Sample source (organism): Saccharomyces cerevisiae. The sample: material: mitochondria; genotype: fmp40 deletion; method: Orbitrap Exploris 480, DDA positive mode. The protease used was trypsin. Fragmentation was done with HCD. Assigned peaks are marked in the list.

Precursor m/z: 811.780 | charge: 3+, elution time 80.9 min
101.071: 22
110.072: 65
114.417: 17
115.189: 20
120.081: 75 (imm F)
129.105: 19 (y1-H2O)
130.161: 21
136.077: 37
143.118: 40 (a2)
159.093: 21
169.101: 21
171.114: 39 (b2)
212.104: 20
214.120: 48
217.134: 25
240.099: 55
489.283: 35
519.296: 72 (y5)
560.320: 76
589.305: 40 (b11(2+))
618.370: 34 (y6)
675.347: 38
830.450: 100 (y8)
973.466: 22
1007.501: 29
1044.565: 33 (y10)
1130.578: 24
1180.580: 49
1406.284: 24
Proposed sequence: AVLGEGKEVFM[Oxidation]LVTLPDVPGAFK (prob. 90%)
Mods: oxidation on M11
Chemical formula: C113H181N25O32S
Monoisotopic mass: 2432.3025 Da
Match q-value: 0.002
Protein match: Threonine dehydratase, mitochondrial (ILV1, P00927)
Residues: 385-407
Protein's organism: Saccharomyces cerevisiae
Measured neutral mass: 2432.318 Da
Residues whose order the peaks leave open: A1-V2, L3-M11, L12-V13, T14-L15, P16-D17, P19-K23